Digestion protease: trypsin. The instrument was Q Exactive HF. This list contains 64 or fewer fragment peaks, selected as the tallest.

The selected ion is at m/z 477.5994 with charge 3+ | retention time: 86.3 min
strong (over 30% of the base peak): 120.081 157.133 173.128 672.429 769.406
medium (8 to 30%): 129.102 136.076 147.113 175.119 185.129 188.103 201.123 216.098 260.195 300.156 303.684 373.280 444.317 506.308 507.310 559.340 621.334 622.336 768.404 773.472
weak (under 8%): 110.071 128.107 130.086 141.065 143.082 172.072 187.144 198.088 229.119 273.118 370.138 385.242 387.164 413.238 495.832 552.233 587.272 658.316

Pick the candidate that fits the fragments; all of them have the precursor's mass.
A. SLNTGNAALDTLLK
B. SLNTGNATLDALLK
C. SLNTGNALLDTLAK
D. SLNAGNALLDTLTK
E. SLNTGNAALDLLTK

Answer: B, SLNTGNATLDALLK. The number of matched b and y ions is 8 for A, 11 for B, 5 for C, 2 for D and 5 for E.

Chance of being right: 0.99
What each peak is: 129.102 y1-H2O, 130.086 y1-NH3, 147.113 y1, 157.133 int. AL-CO, 172.072 int. GN, 173.128 a2, 185.129 int. AL, 187.144 y3(2+), 188.103 int. NT-CO, 198.088 int. NT-H2O, 201.123 b2, 216.098 int. NT, 229.119 int. LD, 260.195 y2, 273.118 int. NTG, 300.156 int. LDA, 373.280 y3, 387.164 int. NTGN, 413.238 int. LDAL, 444.317 y4, 559.340 y5, 587.272 b6, 658.316 b7, 672.429 y6, 773.472 y7